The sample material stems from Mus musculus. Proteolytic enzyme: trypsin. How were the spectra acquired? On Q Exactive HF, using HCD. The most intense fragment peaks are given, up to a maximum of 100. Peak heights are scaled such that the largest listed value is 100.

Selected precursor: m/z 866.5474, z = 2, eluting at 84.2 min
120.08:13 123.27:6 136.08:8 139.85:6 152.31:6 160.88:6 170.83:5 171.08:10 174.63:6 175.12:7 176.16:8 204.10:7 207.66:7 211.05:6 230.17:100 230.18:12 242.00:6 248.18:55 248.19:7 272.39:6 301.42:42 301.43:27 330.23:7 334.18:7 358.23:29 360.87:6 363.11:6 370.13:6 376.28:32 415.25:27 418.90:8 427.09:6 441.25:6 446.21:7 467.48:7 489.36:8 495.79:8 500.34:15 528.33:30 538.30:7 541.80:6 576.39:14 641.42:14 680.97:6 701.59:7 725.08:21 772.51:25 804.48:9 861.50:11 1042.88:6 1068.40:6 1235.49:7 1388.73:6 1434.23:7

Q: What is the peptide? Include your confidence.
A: (tmt)-QGLLYGVPVSLK(tmt)
Match probability: 99%

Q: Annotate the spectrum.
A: 376.28 -> y1; 489.36 -> y2; 576.39 -> y3; 772.51 -> y5; 358.23 -> b1; 415.25 -> b2; 528.33 -> b3; 641.42 -> b4; 804.48 -> b5; 861.50 -> b6; 330.23 -> a1; 500.34 -> a3; 334.18 -> int(LYG); 136.08 -> imm Y; 230.17 -> intact tag